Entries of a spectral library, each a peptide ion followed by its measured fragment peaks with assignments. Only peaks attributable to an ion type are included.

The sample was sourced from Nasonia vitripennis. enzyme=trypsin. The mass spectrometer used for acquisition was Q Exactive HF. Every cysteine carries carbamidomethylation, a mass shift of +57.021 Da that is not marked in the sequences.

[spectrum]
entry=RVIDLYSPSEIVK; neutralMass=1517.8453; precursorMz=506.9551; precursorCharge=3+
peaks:
120.081=33 b2-NH3²⁺; 129.102=30 y1-H2O; 130.086=8 y1-NH3; 136.075=100 immonium Y; 147.112=19 y1; 314.134=9 int(PSE)
336.699=14 y6²⁺; 427.217=8 int(PSEI); 484.287=46 b4; 575.341=9 y5; 597.372=49 b5; 672.390=31 y6
732.444=6 a6; 759.425=18 y7; 760.435=25 b6
Conf.: 99%

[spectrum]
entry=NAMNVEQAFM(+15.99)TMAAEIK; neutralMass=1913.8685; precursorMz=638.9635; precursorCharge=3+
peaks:
147.112=36 y1; 158.092=68 a2; 169.060=15 b2-NH3; 186.087=67 b2; 186.124=22 int(NV-CO); 214.118=16 int(NV)
240.098=16 int(EQ-H2O); 246.090=36 int(MN); 258.107=13 int(EQ); 260.196=47 y2; 317.127=41 b3; 345.158=15 int(MNV)
371.227=15 y3-H2O; 389.237=16 y3; 431.170=18 b4; 460.275=26 y4; 513.211=20 b5-NH3; 530.237=44 b5
531.314=62 y5; 659.278=16 b6; 662.355=45 y6; 763.400=100 y7; 770.317=13 b7-NH3; 787.342=13 b7
841.350=20 b8-NH3; 892.421=18 y8-H2O; 910.436=64 y8; 993.507=28 y9-CH4SO; 1057.496=30 y9; 1128.538=19 y10
Conf.: 99%

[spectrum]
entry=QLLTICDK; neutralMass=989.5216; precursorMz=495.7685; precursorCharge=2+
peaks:
74.061=4 immonium T; 84.045=6 immonium Q-NH3; 84.081=15 immonium K-NH3; 86.097=100 immonium L/I; 88.040=9 immonium D; 101.071=7 a1
129.102=29 y1-H2O; 130.086=8 y1-NH3; 133.043=5 immonium C(cam); 147.112=17 y1; 187.143=12 int(LT-CO); 197.128=14 int(LT-H2O)
199.180=26 int(LL-CO); 214.154=12 a2; 215.138=7 int(LT); 224.139=11 b2-H2O; 227.174=7 int(LL); 242.150=4 b2
262.140=6 y2; 422.169=15 y3; 439.253=3 b4-NH3; 486.762=18 precursor-H2O²⁺; 535.253=9 y4; 636.300=18 y5
749.385=13 y6
Conf.: 99%

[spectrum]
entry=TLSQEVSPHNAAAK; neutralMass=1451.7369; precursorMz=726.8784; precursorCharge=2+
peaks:
101.071=6 immonium Q; 110.072=18 immonium H; 129.102=100 y1-H2O; 130.086=19 y1-NH3; 147.112=33 y1; 169.097=5 int(VS-H2O)
187.108=5 int(VS); 187.144=83 a2; 198.087=5 int(SQ-H2O); 215.139=38 b2; 216.098=30 int(SQ); 218.150=5 y2
235.118=27 int(PH); 302.171=5 b3; 345.141=29 int(SQE); 357.174=5 int(QEV); 474.266=7 y5; 541.261=7 b5-H2O
559.274=12 b5; 567.286=12 y11-H2O²⁺; 567.778=6 y11-NH3²⁺; 576.294=6 y11²⁺; 619.811=43 y12²⁺; 708.379=54 y7
795.411=71 y8; 894.479=40 y9; 1005.506=6 y10-H2O; 1023.524=42 y10; 1134.553=6 y11-NH3; 1238.613=32 y12
Conf.: 99%

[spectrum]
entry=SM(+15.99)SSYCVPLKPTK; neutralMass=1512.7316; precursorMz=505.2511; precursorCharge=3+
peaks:
129.102=37 y1-H2O; 130.086=9 y1-NH3; 133.042=21 immonium C(cam); 136.075=70 immonium Y; 147.113=15 y1; 171.076=15 b2-CH4SO
175.071=4 int(SS); 183.148=6 int(PL-CO); 211.143=6 int(PL); 235.074=26 b2; 248.159=3 y2; 324.099=7 int(YC)
327.200=8 y3-H2O; 339.238=16 int(PLK); 342.225=18 y6²⁺; 345.212=48 y3; 391.130=4 b4-H2O; 473.304=10 y4
553.305=8 y9²⁺; 554.186=3 b5-H2O; 596.822=6 y10²⁺; 640.338=15 y11²⁺; 665.434=3 y6-H2O; 683.443=100 y6
782.516=16 y7; 942.539=15 y8
Conf.: 99%